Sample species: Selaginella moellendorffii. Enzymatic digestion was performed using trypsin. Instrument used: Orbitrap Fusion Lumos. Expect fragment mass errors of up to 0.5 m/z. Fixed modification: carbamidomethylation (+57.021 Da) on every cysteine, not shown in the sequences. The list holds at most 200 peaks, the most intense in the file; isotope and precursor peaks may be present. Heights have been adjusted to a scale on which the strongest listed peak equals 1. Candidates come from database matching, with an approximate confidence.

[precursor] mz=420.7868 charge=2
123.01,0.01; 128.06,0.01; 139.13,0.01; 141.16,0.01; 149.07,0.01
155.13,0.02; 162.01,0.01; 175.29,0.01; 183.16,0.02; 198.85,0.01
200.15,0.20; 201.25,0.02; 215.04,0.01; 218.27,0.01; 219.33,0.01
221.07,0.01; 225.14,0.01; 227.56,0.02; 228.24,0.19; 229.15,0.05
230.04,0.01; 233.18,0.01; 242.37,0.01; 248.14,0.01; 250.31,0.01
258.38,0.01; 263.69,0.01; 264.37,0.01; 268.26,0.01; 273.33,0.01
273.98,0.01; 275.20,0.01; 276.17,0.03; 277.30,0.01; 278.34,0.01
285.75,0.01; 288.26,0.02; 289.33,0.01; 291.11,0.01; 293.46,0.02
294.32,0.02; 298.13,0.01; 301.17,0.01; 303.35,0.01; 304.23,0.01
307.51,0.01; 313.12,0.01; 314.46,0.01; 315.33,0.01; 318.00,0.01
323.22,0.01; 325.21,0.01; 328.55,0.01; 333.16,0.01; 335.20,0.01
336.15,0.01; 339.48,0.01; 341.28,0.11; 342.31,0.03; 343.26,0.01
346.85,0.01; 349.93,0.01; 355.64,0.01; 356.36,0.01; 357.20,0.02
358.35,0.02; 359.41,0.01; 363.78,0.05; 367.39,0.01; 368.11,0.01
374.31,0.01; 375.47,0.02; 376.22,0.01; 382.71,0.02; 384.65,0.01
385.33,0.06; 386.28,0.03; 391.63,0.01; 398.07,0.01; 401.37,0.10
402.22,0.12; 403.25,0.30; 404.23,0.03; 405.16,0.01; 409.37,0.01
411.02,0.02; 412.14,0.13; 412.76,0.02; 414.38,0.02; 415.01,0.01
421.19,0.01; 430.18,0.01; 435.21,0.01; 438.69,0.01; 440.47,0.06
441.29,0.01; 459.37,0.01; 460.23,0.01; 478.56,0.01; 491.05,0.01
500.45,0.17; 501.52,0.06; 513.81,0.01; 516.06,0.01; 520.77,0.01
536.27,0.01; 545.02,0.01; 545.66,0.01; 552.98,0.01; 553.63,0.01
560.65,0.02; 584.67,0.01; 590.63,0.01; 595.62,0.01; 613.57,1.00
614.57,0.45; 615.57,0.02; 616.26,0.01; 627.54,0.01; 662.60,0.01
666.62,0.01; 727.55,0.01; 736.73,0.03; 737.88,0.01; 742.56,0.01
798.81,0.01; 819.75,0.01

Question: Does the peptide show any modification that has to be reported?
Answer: Modifications to report: none.

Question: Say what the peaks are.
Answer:
y(3) +LLR: 401.37
y(4) +V: 500.45
y(5) +L: 613.57
y(6)^2 +I: 363.78
b(2) +NI: 228.24
b(3) +L: 341.28
b(4) +V: 440.47
a(2): 200.15
precursor-H2O^2: 412.14
b(4) M+1: 441.29
y(4) M+1: 501.52
y(5) M+1: 614.57

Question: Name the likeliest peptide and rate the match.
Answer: NILVLLR
Certainty: confident